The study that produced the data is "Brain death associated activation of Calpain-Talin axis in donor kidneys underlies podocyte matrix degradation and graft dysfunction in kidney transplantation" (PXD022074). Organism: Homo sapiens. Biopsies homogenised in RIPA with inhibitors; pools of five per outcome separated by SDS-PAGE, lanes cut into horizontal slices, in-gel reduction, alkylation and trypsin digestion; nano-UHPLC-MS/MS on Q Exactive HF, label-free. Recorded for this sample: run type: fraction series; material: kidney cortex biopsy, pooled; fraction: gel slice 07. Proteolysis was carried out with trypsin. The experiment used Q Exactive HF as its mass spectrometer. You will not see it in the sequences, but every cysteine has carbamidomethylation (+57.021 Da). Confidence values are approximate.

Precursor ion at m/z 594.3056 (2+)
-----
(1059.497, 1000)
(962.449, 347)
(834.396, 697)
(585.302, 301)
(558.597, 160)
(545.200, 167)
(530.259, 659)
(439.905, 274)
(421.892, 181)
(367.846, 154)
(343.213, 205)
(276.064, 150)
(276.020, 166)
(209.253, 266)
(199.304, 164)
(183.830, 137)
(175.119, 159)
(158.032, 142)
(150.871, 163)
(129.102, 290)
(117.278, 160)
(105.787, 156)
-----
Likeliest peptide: KPQSSSTEPAR (prob. 99%)
Formula: C48H82N16O19; Calculated monoisotopic mass: 1186.5942 Da; Bonds covered: 5 of 10; Source protein: Hepatoma-derived growth factor-related protein 2 (HDGFL2, Q7Z4V5); Protein positions: 415-425; Organism: Homo sapiens; Measured neutral mass: 1186.597 Da
Interpreted peaks: y1+ (175.119) | y3+ (343.213) | y10++ (530.259) | precursor-H2O++ (585.302) | y8+ (834.396) | y9+ (962.449) | y10+ (1059.497)